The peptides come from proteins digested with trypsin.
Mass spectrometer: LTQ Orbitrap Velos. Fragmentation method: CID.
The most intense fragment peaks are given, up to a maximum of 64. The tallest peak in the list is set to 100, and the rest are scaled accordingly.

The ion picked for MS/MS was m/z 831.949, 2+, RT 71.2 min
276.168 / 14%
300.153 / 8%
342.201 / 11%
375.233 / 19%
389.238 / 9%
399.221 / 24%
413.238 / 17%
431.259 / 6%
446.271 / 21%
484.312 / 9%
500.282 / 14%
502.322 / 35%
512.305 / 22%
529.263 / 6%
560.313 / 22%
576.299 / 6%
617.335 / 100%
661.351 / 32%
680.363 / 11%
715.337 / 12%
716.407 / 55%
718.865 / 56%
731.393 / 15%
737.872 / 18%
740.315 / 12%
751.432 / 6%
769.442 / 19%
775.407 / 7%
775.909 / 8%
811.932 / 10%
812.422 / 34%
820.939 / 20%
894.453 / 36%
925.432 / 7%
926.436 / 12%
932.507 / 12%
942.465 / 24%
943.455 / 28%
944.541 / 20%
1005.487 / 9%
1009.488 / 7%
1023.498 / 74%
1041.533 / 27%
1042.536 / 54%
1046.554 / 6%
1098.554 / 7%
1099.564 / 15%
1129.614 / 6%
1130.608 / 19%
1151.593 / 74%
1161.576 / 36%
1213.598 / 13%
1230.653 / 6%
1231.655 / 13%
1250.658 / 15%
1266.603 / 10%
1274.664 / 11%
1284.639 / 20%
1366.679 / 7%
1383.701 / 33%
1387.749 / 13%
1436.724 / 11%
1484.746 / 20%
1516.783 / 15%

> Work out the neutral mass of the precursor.
1661.883 Da, i.e. (m/z − 1.00728) × 2.

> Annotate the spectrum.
{"int IN[+0.9840]A": 300.153, "b3": 342.201, "y3": 389.238, "int IN[+0.9840]AV": 399.221, "b4": 413.238, "y4-H2O": 484.312, "y4": 502.322, "b5": 512.305, "y9^2": 576.299, "y11^2": 661.351, "y12^2": 718.865, "y6": 731.393, "b7-H2O": 751.432, "b7": 769.442, "y13^2": 775.407, "y13^2 M+1": 775.909, "y7": 894.453, "b8": 932.507, "y8-H2O": 1005.487, "y8": 1023.498, "b9": 1046.554, "y9": 1151.593, "b10": 1161.576, "y10": 1250.658, "b11": 1274.664, "b12": 1387.749, "y12": 1436.724, "b13": 1516.783}

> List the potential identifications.
IIN[+0.9840]AVKEYNDLLQ[+0.9840]K, probability 99%